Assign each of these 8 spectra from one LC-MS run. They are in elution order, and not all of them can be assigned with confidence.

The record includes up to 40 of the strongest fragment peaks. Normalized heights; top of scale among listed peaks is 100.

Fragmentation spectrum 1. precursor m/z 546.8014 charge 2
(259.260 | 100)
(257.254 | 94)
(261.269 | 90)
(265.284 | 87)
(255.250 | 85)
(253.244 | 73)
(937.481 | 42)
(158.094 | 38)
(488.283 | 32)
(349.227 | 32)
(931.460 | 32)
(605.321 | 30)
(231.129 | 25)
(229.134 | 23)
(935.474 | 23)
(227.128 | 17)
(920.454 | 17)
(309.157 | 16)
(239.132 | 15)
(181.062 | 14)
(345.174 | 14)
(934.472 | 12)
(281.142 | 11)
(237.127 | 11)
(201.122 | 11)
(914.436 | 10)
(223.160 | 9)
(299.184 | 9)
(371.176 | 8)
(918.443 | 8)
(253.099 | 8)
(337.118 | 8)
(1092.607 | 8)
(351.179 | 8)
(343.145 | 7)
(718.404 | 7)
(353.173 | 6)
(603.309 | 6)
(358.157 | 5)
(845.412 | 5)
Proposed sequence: (+304.21)-GQDLEAR
Confidence: 90%
Close rivals: none close
Fragment assignments: 158.094 = y1-NH3+, 229.134 = y2-NH3+, 488.283 = y4+, 603.309 = y5+, 605.321 = b3+, 718.404 = b4+

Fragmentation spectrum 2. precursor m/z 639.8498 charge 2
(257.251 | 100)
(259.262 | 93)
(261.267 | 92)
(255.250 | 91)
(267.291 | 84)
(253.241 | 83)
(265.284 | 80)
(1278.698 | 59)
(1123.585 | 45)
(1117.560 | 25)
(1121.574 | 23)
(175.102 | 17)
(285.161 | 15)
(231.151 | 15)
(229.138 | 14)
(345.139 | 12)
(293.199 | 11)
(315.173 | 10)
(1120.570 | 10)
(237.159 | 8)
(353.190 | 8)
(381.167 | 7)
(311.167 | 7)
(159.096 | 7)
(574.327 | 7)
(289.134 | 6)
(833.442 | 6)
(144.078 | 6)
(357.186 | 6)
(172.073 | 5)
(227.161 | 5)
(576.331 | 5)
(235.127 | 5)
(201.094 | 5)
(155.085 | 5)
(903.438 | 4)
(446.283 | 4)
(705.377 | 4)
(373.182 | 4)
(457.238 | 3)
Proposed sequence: (+304.21)-AAEEQLSAR
Confidence: 90%
Close rivals: none close
Fragment assignments: 315.173 = y3-H2O+, 574.327 = y5+, 576.331 = b3+, 705.377 = b4+, 833.442 = b5+, 903.438 = y8+, 1278.698 = p+

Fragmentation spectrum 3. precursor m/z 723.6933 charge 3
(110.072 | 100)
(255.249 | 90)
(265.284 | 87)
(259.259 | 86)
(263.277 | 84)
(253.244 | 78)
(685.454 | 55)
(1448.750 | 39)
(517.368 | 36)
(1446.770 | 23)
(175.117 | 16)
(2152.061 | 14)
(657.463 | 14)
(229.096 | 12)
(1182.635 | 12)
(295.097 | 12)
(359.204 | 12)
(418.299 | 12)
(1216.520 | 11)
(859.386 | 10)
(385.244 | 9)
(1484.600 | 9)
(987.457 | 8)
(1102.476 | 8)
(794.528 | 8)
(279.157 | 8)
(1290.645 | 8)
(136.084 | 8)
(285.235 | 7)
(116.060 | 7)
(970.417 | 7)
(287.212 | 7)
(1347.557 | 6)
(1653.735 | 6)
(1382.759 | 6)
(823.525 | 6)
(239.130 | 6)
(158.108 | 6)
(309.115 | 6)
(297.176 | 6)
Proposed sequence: (+304.21)-IVPAHMNDQNQEEPSR
Confidence: 99%
Close rivals: none close
Fragment assignments: 110.072 = H immonium, 175.117 = y1+, 359.204 = y3+, 418.299 = b1+, 517.368 = b2+, 657.463 = a4+, 685.454 = b4+, 859.386 = y7+, 970.417 = y8-NH3+, 987.457 = y8+, 1102.476 = y9+, 1182.635 = b8+, 1216.520 = y10+, 1347.557 = y11+, 1484.600 = y12+

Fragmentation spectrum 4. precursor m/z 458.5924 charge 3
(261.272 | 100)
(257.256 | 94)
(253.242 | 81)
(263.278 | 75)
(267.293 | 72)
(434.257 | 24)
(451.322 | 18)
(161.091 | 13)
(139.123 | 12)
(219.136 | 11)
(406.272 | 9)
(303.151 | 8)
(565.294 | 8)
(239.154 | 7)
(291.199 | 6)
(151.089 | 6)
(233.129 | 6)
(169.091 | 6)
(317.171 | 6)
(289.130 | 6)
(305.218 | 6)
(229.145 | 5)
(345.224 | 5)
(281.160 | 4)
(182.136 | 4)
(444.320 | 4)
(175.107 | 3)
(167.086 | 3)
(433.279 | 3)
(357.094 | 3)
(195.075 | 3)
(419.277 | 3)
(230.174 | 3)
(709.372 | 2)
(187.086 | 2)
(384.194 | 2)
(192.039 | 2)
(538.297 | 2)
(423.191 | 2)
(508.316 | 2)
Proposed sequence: (+304.21)-EMSGDVK(+304.21)
Confidence: 85%
Close rivals: none of these (15%)
Fragment assignments: 434.257 = b1+, 451.322 = y1+, 565.294 = b2+

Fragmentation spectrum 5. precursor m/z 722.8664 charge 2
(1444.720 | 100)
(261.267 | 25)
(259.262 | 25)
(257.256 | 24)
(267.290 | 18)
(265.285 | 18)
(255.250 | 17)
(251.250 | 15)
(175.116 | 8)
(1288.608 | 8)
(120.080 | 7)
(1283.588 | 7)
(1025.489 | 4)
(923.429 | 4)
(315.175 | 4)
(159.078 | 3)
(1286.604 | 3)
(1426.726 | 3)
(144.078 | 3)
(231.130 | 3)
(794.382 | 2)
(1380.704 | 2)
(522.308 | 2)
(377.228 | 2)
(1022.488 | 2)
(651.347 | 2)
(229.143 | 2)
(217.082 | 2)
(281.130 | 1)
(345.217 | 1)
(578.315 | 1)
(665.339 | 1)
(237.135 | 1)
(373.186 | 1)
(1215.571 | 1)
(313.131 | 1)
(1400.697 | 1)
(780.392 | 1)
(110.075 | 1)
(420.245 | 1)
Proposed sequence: (+304.21)-DSASEEVFTR
Confidence: 90%
Close rivals: none close
Fragment assignments: 120.080 = F immonium, 175.116 = y1+, 420.245 = b1+, 522.308 = y4+, 578.315 = b3+, 651.347 = y5+, 665.339 = b4+, 780.392 = y6+, 794.382 = b5+, 923.429 = b6+, 1022.488 = b7+, 1025.489 = y9+, 1444.720 = p+

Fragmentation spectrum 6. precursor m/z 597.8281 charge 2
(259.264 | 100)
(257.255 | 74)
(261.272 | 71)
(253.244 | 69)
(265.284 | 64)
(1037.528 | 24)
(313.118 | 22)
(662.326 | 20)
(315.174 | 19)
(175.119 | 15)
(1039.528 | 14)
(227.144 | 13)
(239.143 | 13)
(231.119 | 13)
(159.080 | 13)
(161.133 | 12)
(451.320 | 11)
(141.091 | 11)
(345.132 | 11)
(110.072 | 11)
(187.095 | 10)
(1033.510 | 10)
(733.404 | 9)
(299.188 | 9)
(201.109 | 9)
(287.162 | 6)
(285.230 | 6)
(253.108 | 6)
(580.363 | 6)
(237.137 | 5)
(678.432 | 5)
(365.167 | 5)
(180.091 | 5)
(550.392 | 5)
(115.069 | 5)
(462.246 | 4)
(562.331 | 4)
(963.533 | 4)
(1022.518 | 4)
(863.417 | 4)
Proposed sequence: (+304.21)-IDAEMVGR
Confidence: 90%
Close rivals: none close
Fragment assignments: 175.119 = y1+, 462.246 = y4+, 662.326 = y6+, 733.404 = b4+

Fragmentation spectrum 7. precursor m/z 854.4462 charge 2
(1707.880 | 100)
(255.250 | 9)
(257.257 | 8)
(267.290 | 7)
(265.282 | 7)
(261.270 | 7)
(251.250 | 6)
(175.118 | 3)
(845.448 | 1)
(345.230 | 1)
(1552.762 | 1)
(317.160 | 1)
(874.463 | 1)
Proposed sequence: (+304.21)-GAQGTDASLEELGR
Confidence: 60%
Close rivals: none of these (40%)
Fragment assignments: 175.118 = y1+, 345.230 = y3+, 845.448 = p-H2O++, 874.463 = y8+, 1707.880 = p+

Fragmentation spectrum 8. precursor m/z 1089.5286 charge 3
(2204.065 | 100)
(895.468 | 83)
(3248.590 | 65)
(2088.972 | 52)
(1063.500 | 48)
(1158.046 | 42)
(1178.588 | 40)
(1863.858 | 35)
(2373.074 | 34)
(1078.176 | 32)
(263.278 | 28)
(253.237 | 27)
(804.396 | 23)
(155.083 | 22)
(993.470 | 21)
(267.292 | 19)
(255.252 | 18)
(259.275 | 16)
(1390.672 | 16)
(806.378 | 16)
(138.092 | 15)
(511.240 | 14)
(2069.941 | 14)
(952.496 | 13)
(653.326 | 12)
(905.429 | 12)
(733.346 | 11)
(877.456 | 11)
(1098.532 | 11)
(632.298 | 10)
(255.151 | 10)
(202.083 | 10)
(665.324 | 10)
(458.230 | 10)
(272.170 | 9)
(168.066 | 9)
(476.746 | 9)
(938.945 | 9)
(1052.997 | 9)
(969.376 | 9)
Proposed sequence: (+304.21)-TSSDTVGPEPDGSQNSLQVASTATSSGEPR
Confidence: 90%
Close rivals: none close
Fragment assignments: 155.083 = int(GP), 202.083 = int(NS), 272.170 = y2+, 458.230 = y4+, 632.298 = y6+, 733.346 = y7+, 804.396 = y8+, 877.456 = b6-H2O+, 895.468 = b6+, 905.429 = y9+, 938.945 = y19++, 952.496 = b7+, 1063.500 = y11+, 1158.046 = y23++, 1178.588 = b9+, 1390.672 = b11+, 1863.858 = b16+, 2088.972 = y21+, 2204.065 = b19+

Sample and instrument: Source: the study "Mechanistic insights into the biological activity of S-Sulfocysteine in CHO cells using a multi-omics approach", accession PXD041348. The sample under study is from Cricetulus griseus. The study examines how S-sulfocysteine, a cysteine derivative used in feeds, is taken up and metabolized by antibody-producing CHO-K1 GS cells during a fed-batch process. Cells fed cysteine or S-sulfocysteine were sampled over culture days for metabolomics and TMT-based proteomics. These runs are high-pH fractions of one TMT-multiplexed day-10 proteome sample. Experimental condition: run type: fraction series; strain: CHO-K1 GS; material: cells; extract: tryptic peptides, high pH reversed-phase fraction; fraction: fraction 1. Digested with trypsin. Instrument | timsTOF Pro.